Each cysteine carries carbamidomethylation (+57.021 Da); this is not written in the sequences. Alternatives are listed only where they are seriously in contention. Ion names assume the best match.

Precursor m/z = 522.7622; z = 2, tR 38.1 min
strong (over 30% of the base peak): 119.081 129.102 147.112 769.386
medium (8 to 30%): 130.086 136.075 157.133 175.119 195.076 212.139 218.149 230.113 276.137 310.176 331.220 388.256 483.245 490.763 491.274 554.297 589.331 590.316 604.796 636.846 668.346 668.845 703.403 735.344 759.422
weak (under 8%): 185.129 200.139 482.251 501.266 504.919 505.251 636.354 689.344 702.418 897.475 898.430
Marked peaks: y1 +K 147.11, y2 +Y 310.18, y4 +PF 554.30, y6 +TN 769.39, y7 +K 897.48, b2 +M[Oxidation]K 276.14, b6 735.34, y1-H2O 129.10, y1-NH3 130.09, b2-CH4SO 212.14, precursor-CH4SO(2+) 490.76, imm(Y) 136.08
Shortlist: {"M[Oxidation]KTNPFYK": 0.99}
Mods: oxidation on M1
Calculated monoisotopic mass: 1043.5110 Da
Precursor error: -1.1 ppm
Cleavages seen: 5 of 7
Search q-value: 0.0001
From protein: Protein GrpE (grpE, A0A412XUZ5)
Protein positions: 1-8
Residues the ladder does not order: T3-N4, P5-F6

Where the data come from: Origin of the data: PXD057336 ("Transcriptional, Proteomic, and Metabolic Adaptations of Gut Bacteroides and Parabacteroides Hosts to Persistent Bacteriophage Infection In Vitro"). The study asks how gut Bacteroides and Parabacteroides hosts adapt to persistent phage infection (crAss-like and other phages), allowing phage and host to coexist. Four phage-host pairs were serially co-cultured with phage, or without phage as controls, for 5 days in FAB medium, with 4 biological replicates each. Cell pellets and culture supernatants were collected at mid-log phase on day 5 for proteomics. Cleaved with trypsin. Peptides were fragmented with HCD and the spectra were recorded on Orbitrap Exploris 480.